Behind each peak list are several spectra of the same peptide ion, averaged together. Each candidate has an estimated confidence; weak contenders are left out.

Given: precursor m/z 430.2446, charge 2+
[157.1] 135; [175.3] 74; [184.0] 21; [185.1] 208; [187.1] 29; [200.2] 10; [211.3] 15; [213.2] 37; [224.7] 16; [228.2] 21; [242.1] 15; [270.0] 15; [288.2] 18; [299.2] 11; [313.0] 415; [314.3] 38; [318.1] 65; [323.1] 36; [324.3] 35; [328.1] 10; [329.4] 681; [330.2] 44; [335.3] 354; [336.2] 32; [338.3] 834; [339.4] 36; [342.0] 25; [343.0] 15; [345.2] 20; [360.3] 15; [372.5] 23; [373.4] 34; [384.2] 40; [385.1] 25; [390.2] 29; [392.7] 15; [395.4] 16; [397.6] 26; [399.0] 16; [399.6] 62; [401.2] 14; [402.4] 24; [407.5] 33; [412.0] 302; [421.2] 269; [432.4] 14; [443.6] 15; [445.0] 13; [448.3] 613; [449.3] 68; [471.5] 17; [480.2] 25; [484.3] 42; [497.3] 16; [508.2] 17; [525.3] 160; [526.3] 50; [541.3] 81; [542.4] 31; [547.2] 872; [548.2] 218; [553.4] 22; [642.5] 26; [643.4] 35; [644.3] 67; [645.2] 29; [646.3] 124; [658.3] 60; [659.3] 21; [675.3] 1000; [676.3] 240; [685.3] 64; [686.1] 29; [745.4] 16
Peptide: AIQVLC(+57.02)R - high
Modified residues: carbamidomethylation on C6
Theoretical neutral mass: 858.4746 Da
Share of listed intensity explained: 73%
Bond coverage: 5 of 6
Species: Escherichia coli
Stretches of unproven order: A1-I2
Assignments: a2 or y1-H2O (157.1), b2 (185.1), b3 (313.0), y2-NH3 (318.1), y2 (335.3), y5++ (338.3), b4 (412.0), p-H2O++ (421.2), y3 (448.3), y3 isotope (449.3), b5 (525.3), b5 isotope (526.3), y4 (547.2), y4 isotope (548.2), y5-NH3 (658.3), y5-NH3 isotope (659.3), y5 (675.3), y5 isotope (676.3), b6 (685.3)

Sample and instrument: Origin (species): Escherichia coli. The fragmentation method was CID. Fragment masses are of low resolution, good to about 0.5 m/z.